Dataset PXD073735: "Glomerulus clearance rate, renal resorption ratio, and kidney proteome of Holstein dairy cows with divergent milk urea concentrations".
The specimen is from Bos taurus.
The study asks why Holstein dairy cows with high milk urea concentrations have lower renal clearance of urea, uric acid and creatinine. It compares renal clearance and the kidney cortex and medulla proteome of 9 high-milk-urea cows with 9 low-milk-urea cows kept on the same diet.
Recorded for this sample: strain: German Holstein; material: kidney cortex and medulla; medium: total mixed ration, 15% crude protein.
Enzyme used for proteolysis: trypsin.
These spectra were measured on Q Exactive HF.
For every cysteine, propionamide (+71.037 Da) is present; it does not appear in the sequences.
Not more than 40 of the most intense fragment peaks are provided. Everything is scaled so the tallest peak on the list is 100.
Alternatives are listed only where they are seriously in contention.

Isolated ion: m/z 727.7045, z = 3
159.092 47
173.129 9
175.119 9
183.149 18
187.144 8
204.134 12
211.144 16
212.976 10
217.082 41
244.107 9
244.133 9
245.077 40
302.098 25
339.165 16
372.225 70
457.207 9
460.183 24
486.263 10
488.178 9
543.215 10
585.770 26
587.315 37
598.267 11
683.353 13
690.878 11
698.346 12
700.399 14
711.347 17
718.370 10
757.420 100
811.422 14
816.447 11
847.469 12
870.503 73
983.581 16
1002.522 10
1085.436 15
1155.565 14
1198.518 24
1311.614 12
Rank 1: DEGWLAEHM(ox)LILGITNPAGK
Match confidence: very strong
Modifications: oxidation on M9
Theoretical neutral mass: 2180.0936 Da
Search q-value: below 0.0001
Protein: Phosphoenolpyruvate carboxykinase [GTP], mitochondrial (PCK2, F1MDS3)
Species: Bos taurus
Fragment assignments:
159.092	imm. W
204.134	y2
217.082	a2
244.107	internal-GW
245.077	b2
302.098	b3
372.225	y4
460.183	a4
486.263	y5
488.178	b4
543.215	b9^2+
587.315	y6
700.399	y7
757.420	y8
847.469	y16^2+
870.503	y9
983.581	y10
1085.436	b9
1198.518	b10
1311.614	b11